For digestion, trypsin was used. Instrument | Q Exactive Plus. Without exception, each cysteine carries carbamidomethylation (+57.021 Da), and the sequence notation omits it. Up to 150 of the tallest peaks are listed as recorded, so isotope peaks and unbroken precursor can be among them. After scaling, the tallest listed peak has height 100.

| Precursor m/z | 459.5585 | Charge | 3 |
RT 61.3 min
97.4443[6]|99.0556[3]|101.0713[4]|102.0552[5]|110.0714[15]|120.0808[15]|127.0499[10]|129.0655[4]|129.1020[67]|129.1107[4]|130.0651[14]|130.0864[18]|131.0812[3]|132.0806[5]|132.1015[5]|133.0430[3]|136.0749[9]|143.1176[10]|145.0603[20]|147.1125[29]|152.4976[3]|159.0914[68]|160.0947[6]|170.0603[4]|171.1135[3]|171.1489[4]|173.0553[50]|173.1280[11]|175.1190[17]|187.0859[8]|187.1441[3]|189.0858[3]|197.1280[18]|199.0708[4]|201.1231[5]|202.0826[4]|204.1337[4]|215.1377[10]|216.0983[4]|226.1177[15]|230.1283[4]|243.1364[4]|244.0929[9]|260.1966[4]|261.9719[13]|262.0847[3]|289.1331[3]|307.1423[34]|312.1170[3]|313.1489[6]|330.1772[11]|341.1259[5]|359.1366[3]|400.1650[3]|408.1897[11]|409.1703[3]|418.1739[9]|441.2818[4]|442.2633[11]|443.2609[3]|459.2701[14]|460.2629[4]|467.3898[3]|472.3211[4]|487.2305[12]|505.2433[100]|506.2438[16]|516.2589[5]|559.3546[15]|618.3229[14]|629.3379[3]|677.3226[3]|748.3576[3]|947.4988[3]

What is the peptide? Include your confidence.
- DGAWSNKIPTCK [0.99]

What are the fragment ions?
147.1125 -> y1, 307.1423 -> y2, 408.1897 -> y3, 505.2433 -> y4, 618.3229 -> y5, 947.4988 -> y8, 173.0553 -> b2, 244.0929 -> b3, 129.1020 -> y1-H2O, 130.0864 -> y1-NH3, 289.1331 -> y2-H2O, 487.2305 -> y4-H2O, 145.0603 -> a2, 216.0983 -> a3, 101.0713 -> internal GA-CO, 129.0655 -> internal GA, 202.0826 -> internal SN, 262.0847 -> internal TC, 330.1772 -> internal SNK, 341.1259 -> internal PTC-H2O, 359.1366 -> internal PTC, 443.2609 -> internal SNKI, 516.2589 -> internal WSNK, 133.0430 -> imm(C(cam)), 159.0914 -> imm(W), 160.0947 -> imm(W) isotope, 506.2438 -> y4 isotope

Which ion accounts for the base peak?
Identity of m/z 505.2433: y4 - the last 4 residues (PTCK), charge 1+.

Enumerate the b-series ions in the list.
b2 and b3.

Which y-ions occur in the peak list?
y1, y2, y3, y4, y5 and y8.